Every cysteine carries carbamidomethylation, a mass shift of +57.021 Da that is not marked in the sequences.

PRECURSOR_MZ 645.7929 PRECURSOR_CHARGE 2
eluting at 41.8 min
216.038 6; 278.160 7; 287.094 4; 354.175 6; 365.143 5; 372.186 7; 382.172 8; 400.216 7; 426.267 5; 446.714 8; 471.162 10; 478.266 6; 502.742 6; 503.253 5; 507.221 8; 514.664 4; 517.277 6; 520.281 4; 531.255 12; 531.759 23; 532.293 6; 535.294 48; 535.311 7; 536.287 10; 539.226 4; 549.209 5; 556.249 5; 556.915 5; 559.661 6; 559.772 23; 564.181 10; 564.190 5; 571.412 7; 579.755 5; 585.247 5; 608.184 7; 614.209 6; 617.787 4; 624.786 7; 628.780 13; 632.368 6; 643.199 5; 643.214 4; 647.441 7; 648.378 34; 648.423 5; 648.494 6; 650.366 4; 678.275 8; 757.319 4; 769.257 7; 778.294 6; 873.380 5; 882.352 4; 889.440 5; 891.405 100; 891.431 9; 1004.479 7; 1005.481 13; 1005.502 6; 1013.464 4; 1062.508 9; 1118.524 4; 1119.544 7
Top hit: GDGGIY[Phospho]IGSIMK (0.99)
Modifications: phosphorylation on Y6
Molecular formula: C53H88N13O20PS
Error: -1.1 ppm
Bonds covered: 7 of 11
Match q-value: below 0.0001
Residues whose order the peaks leave open: G1-D2, S9-K12
Assignments: [(287.094, "b4"), (382.172, "b5-H2O"), (471.162, "int(GGIY[Phospho])"), (478.266, "y4"), (502.742, "y8^2+"), (517.277, "y5-H2O"), (531.255, "y9^2+"), (535.294, "y5"), (559.772, "y10^2+"), (643.214, "b6"), (648.378, "y6"), (873.380, "y7-H2O"), (882.352, "b9-H2O"), (891.405, "y7"), (1004.479, "y8"), (1118.524, "y10")]

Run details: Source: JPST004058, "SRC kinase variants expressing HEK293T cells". The origin of the sample is Homo sapiens. Conditions of this sample: strain: HEK293T; material: cell lysate; extract: TiO2 phosphopeptide enrichment. Proteolysis: trypsin.